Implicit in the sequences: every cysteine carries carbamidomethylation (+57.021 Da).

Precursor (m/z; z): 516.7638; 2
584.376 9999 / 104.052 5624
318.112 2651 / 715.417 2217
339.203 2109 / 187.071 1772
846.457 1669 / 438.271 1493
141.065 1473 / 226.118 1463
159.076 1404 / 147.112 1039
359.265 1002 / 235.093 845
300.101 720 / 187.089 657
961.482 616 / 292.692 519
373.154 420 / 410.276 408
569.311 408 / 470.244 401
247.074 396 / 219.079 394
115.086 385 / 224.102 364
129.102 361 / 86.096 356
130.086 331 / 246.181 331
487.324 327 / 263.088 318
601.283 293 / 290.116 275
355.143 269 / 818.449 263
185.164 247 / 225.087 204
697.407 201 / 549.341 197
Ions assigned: 147.11 (y1+ +K); 246.18 (y2+ +V); 359.27 (y3+ +L); 487.32 (y4+ +Q); 584.38 (y5+ +P); 292.69 (y5++); 715.42 (y6+ +M); 846.46 (y7+ +M); 961.48 (y8+ +D); 187.07 (b2+ +AD); 318.11 (b3+ +M); 129.10 (y1-H2O+); 130.09 (y1-NH3+); 300.10 (b3-H2O+); 159.08 (a2+); 290.12 (a3+); 219.08 (int DM-CO); 226.12 (int PQ); 235.09 (int MM-CO); 247.07 (int DM); 263.09 (int MM); 339.20 (int PQL); 438.27 (int PQLV); 470.24 (int MPQL); 86.10 (L/I immonium); 104.05 (M immonium)
ID: ADMMPQLVK (secure, 99%)
Modified residues: none
Formula: C44H77N11O13S2
Precursor neutral mass: 1031.513 Da

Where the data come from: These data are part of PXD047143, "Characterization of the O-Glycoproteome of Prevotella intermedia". Sample organism: Prevotella intermedia ATCC 25611 = DSM 20706. Conditions of this sample: strain: ATCC 25611. The protease used was trypsin. The instrument used was Orbitrap Fusion Lumos.